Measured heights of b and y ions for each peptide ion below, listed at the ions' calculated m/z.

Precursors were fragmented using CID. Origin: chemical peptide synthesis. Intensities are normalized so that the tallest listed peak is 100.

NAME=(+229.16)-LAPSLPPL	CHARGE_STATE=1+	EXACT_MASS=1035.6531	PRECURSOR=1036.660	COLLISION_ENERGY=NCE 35
# MZ;rel. int.;Ion
326.207;6;y3
343.254;8;b1
414.291;24;b2
511.344;2;b3
598.376;31;b4
623.376;8;y6
694.413;5;y7
711.460;100;b5
808.513;5;b6

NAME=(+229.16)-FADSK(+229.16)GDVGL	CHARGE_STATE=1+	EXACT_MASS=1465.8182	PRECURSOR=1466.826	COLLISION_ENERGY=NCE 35
# MZ;rel. int.;Ion
563.303;13;b3
817.498;3;y6
904.530;42;y7
1007.593;13;b5
1019.557;6;y8
1064.614;7;b6
1090.594;8;y9
1179.641;100;b7
1278.709;32;b8
1335.731;15;b9

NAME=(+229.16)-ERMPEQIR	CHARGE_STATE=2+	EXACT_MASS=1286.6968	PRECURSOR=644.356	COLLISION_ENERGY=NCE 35
# MZ;rel. int.;Ion
288.203;10;y2
359.213;33;b1
372.207;7;b4++
387.202;3;y6++
416.262;100;y3
436.729;13;b5++
465.253;87;y7++
500.758;50;b6++
515.314;50;b2
545.304;20;y4
557.300;63;b7++
773.397;47;y6
872.450;80;b5
929.499;23;y7
1000.508;20;b6
1113.592;60;b7

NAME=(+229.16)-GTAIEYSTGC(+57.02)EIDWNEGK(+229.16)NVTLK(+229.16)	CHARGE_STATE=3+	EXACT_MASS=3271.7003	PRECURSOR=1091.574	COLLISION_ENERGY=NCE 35
# MZ;rel. int.;Ion
345.242;2;y4++
376.276;16;y1
388.239;4;b2
459.276;13;b3
489.360;5;y2
572.361;13;b4
580.892;2;y6++
590.407;13;y3
609.403;19;y7++
673.924;3;y8++
689.476;3;y4
701.403;17;b5
730.945;10;y9++
803.519;8;y5
823.985;100;y10++
864.466;14;b6
881.499;9;y11++
938.041;5;y12++
951.498;11;b7
1002.562;16;y13++
1052.546;17;b8
1109.568;4;b9
1160.777;5;y6
1161.612;6;y16++
1205.128;12;y17++
1217.798;9;y7
1235.602;8;b18++
1269.598;3;b10
1286.660;18;y18++
1292.623;8;b19++
1346.841;4;y8
1351.181;16;y19++
1392.681;9;b21++
1398.641;8;b11
1407.723;8;y20++
1449.223;12;b22++
1460.884;5;y9
1493.765;5;y22++
1511.725;5;b12
1626.752;25;b13
1646.963;2;y10
1761.990;2;y11
1875.074;1;y12
1926.874;1;b15

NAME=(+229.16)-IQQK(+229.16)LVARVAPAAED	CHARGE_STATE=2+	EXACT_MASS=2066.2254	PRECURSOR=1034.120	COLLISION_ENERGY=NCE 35
# MZ;rel. int.;Ion
343.254;4;b1
414.714;2;y8++
471.313;4;b2
502.214;9;y5
573.251;4;y6
599.371;2;b3
620.413;5;b7++
698.464;27;b8++
734.938;3;y12++
747.998;25;b9++
783.516;58;b10++
798.967;5;y13++
828.421;6;y8
832.043;8;b11++
862.996;8;y14++
867.561;23;b12++
899.458;15;y9
903.080;37;b13++
956.629;20;b4
967.601;100;b14++
998.527;12;y10
1069.713;10;b5
1111.611;9;y11
1168.782;13;b6
1239.819;7;b7
1395.920;2;b8
1468.869;5;y12
1494.988;5;b9
1566.026;21;b10
1596.927;2;y13
1724.986;4;y14

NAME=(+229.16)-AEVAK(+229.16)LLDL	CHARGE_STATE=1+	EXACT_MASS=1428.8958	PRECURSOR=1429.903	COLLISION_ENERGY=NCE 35
# MZ;rel. int.;Ion
430.250;1;b2
529.318;1;b3
600.355;2;b4
830.555;3;y5
901.592;3;y6
957.613;26;b5
1000.660;4;y7
1070.697;28;b6
1129.703;3;y8
1183.781;28;b7
1298.808;100;b8

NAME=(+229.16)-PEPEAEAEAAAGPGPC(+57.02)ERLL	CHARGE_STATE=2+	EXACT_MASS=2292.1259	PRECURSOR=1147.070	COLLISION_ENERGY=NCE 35
# MZ;rel. int.;Ion
401.287;7;y3
456.266;64;b2
530.330;4;y4
553.318;4;b3
670.835;1;y13++
682.361;35;b4
690.360;5;y5
753.398;18;b5
770.875;5;y15++
787.413;17;y6
806.393;2;y16++
844.435;8;y7
870.915;2;y17++
882.441;54;b6
919.441;4;y18++
941.487;35;y8
953.478;24;b7
983.962;4;y19++
998.509;61;y9
1024.981;26;b18++
1069.546;56;y10
1081.523;62;b19++
1082.520;84;b8
1153.557;23;b9
1211.620;61;y12
1224.595;54;b10
1295.632;48;b11
1340.663;18;y13
1352.653;35;b12
1411.700;46;y14
1449.706;3;b13
1506.727;8;b14
1540.742;16;y15
1603.780;7;b15
1611.780;35;y16
1740.822;3;y17
1763.811;1;b16
1837.875;100;y18
1892.853;5;b17
1966.917;3;y19

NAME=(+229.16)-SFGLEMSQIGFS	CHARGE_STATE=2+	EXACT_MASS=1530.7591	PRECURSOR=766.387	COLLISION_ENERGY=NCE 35
# MZ;rel. int.;Ion
423.224;40;y4
464.271;20;b2
634.376;40;b4
638.314;40;y6
894.459;60;b6
981.491;20;b7
1109.550;100;b8
1215.571;60;y11
1222.634;80;b9
1279.655;60;b10

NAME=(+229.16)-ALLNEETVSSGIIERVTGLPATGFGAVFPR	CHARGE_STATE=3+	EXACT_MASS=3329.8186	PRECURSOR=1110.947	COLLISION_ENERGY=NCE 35
# MZ;rel. int.;Ion
414.291;20;b2
419.240;3;y3
527.375;19;b3
560.301;3;y11++
589.346;1;y5
616.843;1;y12++
641.418;14;b4
646.367;5;y6
745.412;1;y15++
770.461;19;b5
793.436;4;y7
823.462;56;y16++
850.457;8;y8
887.984;8;y17++
899.504;27;b6
921.512;22;b15++
944.526;8;y18++
951.505;8;y9
971.046;9;b16++
1000.551;19;b7
1021.570;18;b17++
1022.542;5;y10
1029.578;18;y20++
1050.081;19;b18++
1073.094;23;y21++
1099.620;10;b8
1116.610;8;y22++
1119.595;56;y11
1155.149;3;b20++
1166.145;11;y23++
1186.652;13;b9
1190.668;9;b21++
1216.668;61;y24++
1232.679;11;y12
1241.192;11;b22++
1269.703;5;b23++
1273.684;5;b10
1281.190;56;y25++
1289.700;16;y13
1330.705;8;b11
1343.237;6;b24++
1345.711;37;y26++
1371.747;4;b25++
1390.748;22;y14
1402.733;95;y27++
1407.266;22;b26++
1443.789;11;b12
1456.800;8;b27++
1459.275;100;y28++
1489.816;20;y15
1515.817;84;y29++
1530.334;16;b28++
1556.873;9;b13
1578.861;34;b29++
1645.917;1;y16
1685.916;13;b14

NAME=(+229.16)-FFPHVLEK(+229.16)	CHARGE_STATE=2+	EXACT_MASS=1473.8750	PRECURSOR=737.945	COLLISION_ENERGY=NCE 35
# MZ;rel. int.;Ion
376.276;25;y1
377.239;49;b1
427.768;9;y5++
429.247;1;b5++
476.295;4;y6++
505.318;16;y2
524.307;66;b2
550.311;6;b7++
618.402;45;y3
621.360;2;b3
717.471;22;y4
758.419;14;b4
854.530;13;y5
857.487;17;b5
951.582;100;y6
970.571;9;b6
1098.651;19;y7
1099.614;26;b7

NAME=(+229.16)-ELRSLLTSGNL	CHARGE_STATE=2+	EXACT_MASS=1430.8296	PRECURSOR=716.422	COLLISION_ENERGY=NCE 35
# MZ;rel. int.;Ion
359.213;3;b1
414.761;2;b5++
471.303;4;b6++
472.297;3;b2
491.246;2;y5
521.827;5;b7++
565.343;4;b8++
593.853;10;b9++
604.330;2;y6
628.398;4;b3
650.875;100;b10++
828.514;4;b5
941.598;8;b6
960.547;2;y9
1042.646;3;b7
1073.631;8;y10
1129.678;2;b8
1186.699;3;b9

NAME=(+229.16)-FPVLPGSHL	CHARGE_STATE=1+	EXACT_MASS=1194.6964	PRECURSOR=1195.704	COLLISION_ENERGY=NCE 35
# MZ;rel. int.;Ion
377.239;12;b1
413.214;1;y4
474.291;6;b2
510.267;34;y5
573.360;33;b3
623.351;13;y6
686.444;100;b4
783.497;3;b5
819.472;58;y8
840.518;5;b6
927.550;22;b7
1064.609;49;b8